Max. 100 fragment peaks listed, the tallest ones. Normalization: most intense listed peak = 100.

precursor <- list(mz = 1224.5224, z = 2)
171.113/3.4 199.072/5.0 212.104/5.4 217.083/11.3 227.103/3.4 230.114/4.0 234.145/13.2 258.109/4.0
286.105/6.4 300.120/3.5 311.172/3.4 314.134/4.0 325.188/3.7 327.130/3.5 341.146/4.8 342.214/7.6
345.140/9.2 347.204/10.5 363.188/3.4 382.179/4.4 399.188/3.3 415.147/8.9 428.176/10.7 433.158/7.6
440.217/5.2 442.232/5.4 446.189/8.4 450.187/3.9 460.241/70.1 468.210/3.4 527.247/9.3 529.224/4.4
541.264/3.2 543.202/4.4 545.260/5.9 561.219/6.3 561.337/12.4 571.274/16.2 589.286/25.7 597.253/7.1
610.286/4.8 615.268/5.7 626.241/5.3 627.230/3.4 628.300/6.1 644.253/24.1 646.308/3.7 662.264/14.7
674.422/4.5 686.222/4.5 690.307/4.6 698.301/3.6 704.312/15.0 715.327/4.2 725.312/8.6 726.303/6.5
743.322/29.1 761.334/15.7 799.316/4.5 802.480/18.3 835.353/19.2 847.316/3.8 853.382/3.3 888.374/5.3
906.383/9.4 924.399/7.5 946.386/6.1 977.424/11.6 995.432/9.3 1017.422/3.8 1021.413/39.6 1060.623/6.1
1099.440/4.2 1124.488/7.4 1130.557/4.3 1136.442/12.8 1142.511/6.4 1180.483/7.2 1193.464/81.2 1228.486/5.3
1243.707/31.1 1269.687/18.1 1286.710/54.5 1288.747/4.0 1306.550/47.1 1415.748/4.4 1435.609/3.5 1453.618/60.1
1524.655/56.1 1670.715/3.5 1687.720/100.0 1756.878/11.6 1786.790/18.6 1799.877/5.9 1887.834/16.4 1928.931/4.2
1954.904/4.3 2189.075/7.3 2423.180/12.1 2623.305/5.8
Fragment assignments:
234.145,y_2
363.188,y_3
460.241,y_4
589.286,y_5
704.312,y_6
835.353,y_7
1021.413,y_9
1136.442,y_10
1193.464,y_11
1306.550,y_12
1453.618,y_13
1524.655,y_14
1687.720,y_15
1786.790,y_16
1887.834,y_17
217.083,b_2
433.158,b_4
561.219,b_5
662.264,b_6
761.334,b_7
924.399,b_8
995.432,b_9
1142.511,b_10
442.232,y_4-H2O
571.274,y_5-H2O
946.386,y_8-H2O
1435.609,y_13-H2O
199.072,b_2-H2O
286.105,b_3-H2O
415.147,b_4-H2O
543.202,b_5-H2O
644.253,b_6-H2O
743.322,b_7-H2O
906.383,b_8-H2O
977.424,b_9-H2O
1124.488,b_10-H2O
171.113,LG internal
212.104,QT-H2O internal
227.103,EP internal
230.114,QT internal
258.109,EQ internal
314.134,PES internal
327.130,SEQ-H2O internal
345.140,SEQ internal
382.179,YAF internal
446.189,TSEQ internal
ID: DTSEQTVYAFLGDGEMDEPESK (very strong, 99%)
Chemical formula: C103H154N24O43S
Theoretical neutral mass: 2447.0322 Da
Precursor mass error: -0.8 ppm
Intensity explained: 68%
Bond coverage: 17 of 21
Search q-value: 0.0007
Order taken from the database: D1-T2, S3-E4, G14-E15, S21-K22

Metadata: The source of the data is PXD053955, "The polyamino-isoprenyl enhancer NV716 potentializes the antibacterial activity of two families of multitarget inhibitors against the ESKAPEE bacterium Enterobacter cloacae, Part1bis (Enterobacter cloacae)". The sample was sourced from Enterobacter cloacae. Experimental condition: strain: ATCC 23355; material: cell lysate; extract: streptavidin enrichment of click-labelled proteins. The peptides come from proteins digested with trypsin. The instrument in this experiment was Q Exactive Plus. Peaks come from MaxQuant's processed lists, in which most multiply charged fragments are given as 1+.